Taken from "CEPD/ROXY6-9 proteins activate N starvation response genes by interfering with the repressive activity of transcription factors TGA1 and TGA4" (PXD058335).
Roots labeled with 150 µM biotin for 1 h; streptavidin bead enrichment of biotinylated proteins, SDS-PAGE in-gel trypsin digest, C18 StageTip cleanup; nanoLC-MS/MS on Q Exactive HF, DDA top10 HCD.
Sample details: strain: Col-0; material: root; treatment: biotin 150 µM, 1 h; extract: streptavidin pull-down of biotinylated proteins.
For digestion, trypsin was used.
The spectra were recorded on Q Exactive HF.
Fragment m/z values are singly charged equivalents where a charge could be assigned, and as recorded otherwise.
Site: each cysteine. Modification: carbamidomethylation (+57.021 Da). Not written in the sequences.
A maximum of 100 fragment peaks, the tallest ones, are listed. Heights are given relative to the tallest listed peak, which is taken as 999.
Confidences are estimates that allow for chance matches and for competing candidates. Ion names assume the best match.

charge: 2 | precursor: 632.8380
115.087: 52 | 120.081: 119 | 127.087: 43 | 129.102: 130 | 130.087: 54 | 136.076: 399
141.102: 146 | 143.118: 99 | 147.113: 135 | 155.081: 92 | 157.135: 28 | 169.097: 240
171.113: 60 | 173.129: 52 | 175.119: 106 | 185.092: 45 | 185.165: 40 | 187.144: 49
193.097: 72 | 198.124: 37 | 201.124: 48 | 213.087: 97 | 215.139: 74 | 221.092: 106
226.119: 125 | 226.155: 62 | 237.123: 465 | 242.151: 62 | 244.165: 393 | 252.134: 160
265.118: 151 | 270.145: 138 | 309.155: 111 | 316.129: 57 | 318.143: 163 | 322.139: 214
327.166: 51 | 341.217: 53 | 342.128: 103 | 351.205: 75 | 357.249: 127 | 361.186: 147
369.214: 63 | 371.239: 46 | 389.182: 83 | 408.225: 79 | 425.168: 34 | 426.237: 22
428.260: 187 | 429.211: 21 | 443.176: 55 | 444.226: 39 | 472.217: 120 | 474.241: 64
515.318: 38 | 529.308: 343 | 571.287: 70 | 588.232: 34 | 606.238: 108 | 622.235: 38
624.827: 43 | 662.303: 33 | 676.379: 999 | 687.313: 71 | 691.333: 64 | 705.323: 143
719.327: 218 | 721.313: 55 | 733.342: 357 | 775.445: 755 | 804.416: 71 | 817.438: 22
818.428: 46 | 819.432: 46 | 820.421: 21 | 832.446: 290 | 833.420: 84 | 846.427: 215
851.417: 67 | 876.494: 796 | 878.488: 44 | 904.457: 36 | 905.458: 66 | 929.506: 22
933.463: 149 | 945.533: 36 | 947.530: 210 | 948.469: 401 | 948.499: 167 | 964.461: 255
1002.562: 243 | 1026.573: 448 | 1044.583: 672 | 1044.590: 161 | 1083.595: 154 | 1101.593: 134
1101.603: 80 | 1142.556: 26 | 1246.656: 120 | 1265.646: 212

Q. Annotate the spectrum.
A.
175.119,y1
371.239,y3
428.260,y4
529.308,y5
676.379,y6
775.445,y7
876.494,y8
947.530,y9
1044.583,y10
1101.603,y11
221.092,b2
318.143,b3
389.182,b4
1026.573,y10-H2O
1083.595,y11-H2O
472.217,b5-H2O
571.287,b6-H2O
193.097,a2
361.186,a4
127.087,internal GP-CO
141.102,internal PA-CO
155.081,internal GP
169.097,internal PA
173.129,internal TV-CO
201.124,internal TV
226.119,internal GPA
252.134,internal PAT-H2O
270.145,internal PAT
327.166,internal GPAT
369.214,internal PATV
120.081,imm. F
136.076,imm. Y

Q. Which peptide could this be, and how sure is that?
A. YGPATVFTGPVR 0.99